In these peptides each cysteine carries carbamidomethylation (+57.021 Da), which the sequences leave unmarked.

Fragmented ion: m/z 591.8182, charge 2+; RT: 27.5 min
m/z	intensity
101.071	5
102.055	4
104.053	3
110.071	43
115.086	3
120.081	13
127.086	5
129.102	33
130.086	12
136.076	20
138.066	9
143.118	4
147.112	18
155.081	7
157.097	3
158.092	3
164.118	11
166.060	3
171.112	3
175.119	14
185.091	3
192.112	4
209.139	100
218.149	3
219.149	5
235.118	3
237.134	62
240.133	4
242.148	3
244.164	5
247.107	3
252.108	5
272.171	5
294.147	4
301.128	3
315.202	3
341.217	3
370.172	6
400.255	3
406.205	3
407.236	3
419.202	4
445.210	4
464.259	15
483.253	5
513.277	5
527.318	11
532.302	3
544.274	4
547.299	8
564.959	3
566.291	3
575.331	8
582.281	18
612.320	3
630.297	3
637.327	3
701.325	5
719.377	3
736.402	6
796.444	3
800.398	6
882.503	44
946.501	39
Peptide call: HVPSGQIM[Oxidation]AVK 0.90
Mods: oxidation on M8
Chemical formula: C51H87N15O15S
Calculated mass: 1181.6227 Da
Share of listed intensity explained: 60%
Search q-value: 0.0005
Protein: Dual specificity mitogen-activated protein kinase kinase 6 (MAP2K6, P52564)
Position in protein: 72-82
Taxon: Homo sapiens
Observed mass: 1181.622 Da
Ions assigned: 147.112: y1+ | 946.501: y9+ | 237.134: b2+ | 719.377: b7+ | 129.102: y1-H2O+ | 130.086: y1-NH3+ | 400.255: y4-CH4SO+ | 882.503: y9-CH4SO+ | 209.139: a2+ | 143.118: internal AV-CO | 157.097: internal PS-CO | 171.112: internal AV | 185.091: internal PS | 242.148: internal QI | 370.172: internal PSGQ | 483.253: internal PSGQI | 101.071: immonium Q | 104.053: immonium M | 110.071: immonium H

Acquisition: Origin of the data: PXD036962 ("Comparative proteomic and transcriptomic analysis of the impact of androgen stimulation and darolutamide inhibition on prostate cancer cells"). Source species: Homo sapiens. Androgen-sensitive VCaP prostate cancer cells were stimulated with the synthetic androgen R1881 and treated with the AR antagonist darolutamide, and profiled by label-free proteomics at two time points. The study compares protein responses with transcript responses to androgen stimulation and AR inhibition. Sample details: strain: VCaP; material: prostate cancer cell line. Enzyme used for proteolysis: trypsin. Instrument: Q Exactive Plus; fragmentation: HCD.